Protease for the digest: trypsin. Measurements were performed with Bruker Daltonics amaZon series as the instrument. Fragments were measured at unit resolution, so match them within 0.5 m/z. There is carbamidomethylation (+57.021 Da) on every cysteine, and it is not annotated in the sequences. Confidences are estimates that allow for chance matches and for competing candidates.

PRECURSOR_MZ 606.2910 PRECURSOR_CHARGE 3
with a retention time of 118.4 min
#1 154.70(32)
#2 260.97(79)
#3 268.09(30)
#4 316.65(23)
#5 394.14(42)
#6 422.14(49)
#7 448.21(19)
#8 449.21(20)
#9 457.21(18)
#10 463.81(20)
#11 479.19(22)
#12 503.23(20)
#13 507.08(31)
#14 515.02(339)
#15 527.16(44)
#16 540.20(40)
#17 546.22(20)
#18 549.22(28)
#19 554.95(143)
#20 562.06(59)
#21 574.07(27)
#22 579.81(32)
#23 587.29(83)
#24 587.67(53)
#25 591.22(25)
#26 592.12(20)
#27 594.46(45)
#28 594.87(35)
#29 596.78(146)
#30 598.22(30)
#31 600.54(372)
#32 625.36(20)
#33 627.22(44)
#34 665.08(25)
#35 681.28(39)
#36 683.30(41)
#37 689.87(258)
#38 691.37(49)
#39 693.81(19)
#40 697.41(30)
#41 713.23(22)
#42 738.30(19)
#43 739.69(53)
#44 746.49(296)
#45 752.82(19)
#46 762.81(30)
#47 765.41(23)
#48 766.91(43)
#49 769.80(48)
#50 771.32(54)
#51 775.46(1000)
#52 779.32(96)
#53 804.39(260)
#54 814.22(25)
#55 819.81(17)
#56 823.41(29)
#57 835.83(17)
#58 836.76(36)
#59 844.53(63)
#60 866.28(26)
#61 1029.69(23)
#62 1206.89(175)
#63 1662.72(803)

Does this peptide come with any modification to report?
No modifications to list.

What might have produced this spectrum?
* GPLGNWYPWDKLENK [0.99]

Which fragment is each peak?
| m/z | ion |
|---|---|
| 775.46 | y(12)++ |
| 1662.72 | y(13) |
| 600.54 | prec-H2O+++ |
| 515.02 | y(8)++ |
| 746.49 | y(6) |
| 689.87 | y(10)++ |
| 596.78 | y(9)++ |
| 554.95 | y(13)+++ |
| 779.32 | b(13)++ |
| 587.29 | y(14)+++ |
| 260.97 | y(2) |
| 771.32 | b(7)-NH3 |
| 422.14 | b(5)-NH3 |
| 769.80 | b(13)-H2O++ |
| 527.16 | b(9)-H2O++ |
| 268.09 | b(3) |
| 503.23 | y(4) |
| 625.36 | b(6) |

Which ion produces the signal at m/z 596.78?
mz=596.78; ion=y(9)++; description=the last 9 residues (YPWDKLENK), charge 2+

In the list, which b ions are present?
b3, b6 and b13.

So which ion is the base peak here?
You are looking at y(12)++ at m/z 775.46, which corresponds to the last 12 residues (GNWYPWDKLENK), charge 2+.